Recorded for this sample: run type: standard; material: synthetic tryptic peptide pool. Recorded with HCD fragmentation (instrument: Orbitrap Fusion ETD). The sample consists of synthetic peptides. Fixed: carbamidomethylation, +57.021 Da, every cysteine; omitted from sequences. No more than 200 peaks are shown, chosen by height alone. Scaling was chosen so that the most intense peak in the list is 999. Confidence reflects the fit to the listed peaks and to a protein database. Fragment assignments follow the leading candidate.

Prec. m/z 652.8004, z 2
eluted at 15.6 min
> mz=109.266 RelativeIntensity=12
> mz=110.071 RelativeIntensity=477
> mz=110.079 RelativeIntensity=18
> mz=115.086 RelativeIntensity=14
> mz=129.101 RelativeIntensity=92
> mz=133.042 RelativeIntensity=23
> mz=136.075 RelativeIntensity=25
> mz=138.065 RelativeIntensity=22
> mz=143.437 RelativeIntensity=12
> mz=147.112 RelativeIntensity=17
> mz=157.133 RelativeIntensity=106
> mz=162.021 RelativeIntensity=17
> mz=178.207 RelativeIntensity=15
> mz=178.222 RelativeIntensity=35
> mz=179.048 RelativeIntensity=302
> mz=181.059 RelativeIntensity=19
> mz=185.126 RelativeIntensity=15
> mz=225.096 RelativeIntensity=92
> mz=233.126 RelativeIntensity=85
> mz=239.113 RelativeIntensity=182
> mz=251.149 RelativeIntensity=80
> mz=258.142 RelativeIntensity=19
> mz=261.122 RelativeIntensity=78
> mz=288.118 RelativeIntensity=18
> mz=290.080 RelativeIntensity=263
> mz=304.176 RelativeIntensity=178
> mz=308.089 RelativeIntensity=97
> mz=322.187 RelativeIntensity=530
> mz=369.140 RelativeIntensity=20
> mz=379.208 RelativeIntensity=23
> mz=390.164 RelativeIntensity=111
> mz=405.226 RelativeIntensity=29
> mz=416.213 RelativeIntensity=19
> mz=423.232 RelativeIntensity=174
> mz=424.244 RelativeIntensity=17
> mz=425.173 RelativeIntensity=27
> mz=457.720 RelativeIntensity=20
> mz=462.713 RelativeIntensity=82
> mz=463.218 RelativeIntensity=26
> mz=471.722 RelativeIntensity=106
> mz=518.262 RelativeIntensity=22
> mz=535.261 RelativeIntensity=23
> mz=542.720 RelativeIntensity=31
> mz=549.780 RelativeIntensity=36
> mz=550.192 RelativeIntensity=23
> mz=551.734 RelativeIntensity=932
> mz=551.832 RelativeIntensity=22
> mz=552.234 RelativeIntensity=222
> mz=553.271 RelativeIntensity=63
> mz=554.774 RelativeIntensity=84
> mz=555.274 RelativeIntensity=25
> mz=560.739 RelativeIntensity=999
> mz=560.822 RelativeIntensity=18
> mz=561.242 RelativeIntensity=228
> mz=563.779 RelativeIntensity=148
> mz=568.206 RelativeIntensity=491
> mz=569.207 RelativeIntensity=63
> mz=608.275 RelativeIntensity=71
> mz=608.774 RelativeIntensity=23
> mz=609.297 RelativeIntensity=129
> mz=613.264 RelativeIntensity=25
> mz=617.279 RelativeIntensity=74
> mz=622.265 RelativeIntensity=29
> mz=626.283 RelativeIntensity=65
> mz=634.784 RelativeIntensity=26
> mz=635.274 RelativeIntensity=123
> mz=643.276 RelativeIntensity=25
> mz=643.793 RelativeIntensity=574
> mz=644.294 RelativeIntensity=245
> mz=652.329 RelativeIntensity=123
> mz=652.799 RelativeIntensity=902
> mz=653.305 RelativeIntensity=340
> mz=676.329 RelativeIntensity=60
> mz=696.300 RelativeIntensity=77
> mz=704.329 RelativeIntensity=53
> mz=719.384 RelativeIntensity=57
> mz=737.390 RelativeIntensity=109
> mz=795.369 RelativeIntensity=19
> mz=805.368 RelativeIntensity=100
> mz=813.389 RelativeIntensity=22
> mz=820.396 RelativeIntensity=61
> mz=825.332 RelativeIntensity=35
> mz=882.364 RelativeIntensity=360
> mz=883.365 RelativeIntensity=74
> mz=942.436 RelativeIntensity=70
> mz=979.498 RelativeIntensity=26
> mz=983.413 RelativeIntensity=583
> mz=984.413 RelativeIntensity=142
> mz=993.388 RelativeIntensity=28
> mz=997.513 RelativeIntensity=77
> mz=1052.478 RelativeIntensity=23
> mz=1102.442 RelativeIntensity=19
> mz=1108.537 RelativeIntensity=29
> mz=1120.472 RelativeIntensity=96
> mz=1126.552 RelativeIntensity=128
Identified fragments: 179.05 is y1; 308.09 is y2; 568.21 is y4; 696.30 is y5; 882.36 is y7; 983.41 is y8; 1120.47 is y9; 560.74 is y9^2; 617.28 is y10^2; 185.13 is b2; 322.19 is b3; 423.23 is b4; 609.30 is b6; 737.39 is b7; 997.51 is b9; 1126.55 is b10; 563.78 is b10^2; 290.08 is y2-H2O; 550.19 is y4-H2O; 551.73 is y9-H2O^2; 608.28 is y10-H2O^2; 304.18 is b3-H2O; 405.23 is b4-H2O; 719.38 is b7-H2O; 979.50 is b9-H2O; 1108.54 is b10-H2O; 554.77 is b10-H2O^2; 157.13 is a2; 643.79 is prec-H2O^2; 652.80 is prec^2; 233.13 is internal-PY-CO; 239.11 is internal-HT; 251.15 is internal-LH; 261.12 is internal-PY; 288.12 is internal-TAD; 390.16 is internal-PYE; 416.21 is internal-TADK; 425.17 is internal-HTAD; 518.26 is internal-KPYE; 110.07 is immonium H; 133.04 is immonium C(cam); 136.08 is immonium Y; 552.23 is y9-H2O^2 13C; 555.27 is b10-H2O^2 13C; 561.24 is y9^2 13C; 569.21 is y4 13C; 608.77 is y10-H2O^2 13C; 644.29 is prec-H2O^2 13C; 653.31 is prec^2 13C; 883.37 is y7 13C; 984.41 is y8 13C
Best match: ALHTADKPYEC (moderate, 70%); or ALHTGEKPYEC (very low, 20%)